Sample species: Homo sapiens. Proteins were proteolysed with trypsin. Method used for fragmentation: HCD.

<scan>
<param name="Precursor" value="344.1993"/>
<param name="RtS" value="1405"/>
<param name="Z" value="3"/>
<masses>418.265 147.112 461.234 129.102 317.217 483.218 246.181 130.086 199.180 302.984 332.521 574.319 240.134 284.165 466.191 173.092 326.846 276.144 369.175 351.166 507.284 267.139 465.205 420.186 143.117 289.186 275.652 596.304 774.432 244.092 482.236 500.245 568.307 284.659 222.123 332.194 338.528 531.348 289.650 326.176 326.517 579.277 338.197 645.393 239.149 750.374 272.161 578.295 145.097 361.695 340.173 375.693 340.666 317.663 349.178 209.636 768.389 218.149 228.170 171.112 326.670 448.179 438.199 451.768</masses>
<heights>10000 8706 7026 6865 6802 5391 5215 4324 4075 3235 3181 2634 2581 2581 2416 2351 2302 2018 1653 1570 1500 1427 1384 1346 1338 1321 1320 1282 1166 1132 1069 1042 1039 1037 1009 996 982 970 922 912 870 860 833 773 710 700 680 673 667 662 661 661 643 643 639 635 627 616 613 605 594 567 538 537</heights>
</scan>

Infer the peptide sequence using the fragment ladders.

The precursor has m/z 344.1993 and charge 3+, which gives a neutral mass of 1029.576 Da.

With water plus a proton (19.018) as the starting point, the y ladder from the C-terminus reads:
y1 147.112: +128.094 = K
y2 246.181: +99.069 = V
y3 317.217: +71.036 = A
y4 418.265: +101.048 = T
y5 531.348: +113.083 = L/I
y6 645.393: +114.045 = N
y7 774.432: +129.039 = E
Beyond the last y ion, up to the whole peptide (MH+): 256.15 = tentatively K + Q, order unknown

Sequence with mass gaps: [gap 256.15]ENLTAVK. Leu and Ile weigh the same, so both are written L.

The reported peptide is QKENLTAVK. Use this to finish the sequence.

The gap of 256.15 is QK, calculated 256.154.
Peptide mass: 1029.582 Da (calculated).

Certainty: almost certain
Annotation:
- 147.112: y1
- 246.181: y2
- 317.217: y3
- 418.265: y4
- 209.636: y4²⁺
- 531.348: y5
- 645.393: y6
- 774.432: y7
- 451.768: y8²⁺
- 500.245: b4
- 129.102: y1-H2O
- 130.086: y1-NH3
- 228.170: y2-H2O
- 239.149: b2-H2O
- 240.134: b2-NH3
- 369.175: b3-NH3
- 482.236: b4-H2O
- 483.218: b4-NH3
- 596.304: b5-NH3
- 349.178: b6-NH3²⁺
- 768.389: b7-NH3
- 338.197: precursor-H2O³⁺
- 338.528: precursor-NH3³⁺
- 143.117: int(AV-CO)
- 145.097: int(TA-CO)
- 171.112: int(AV)
- 173.092: int(TA)
- 244.092: int(EN)
- 272.161: int(TAV)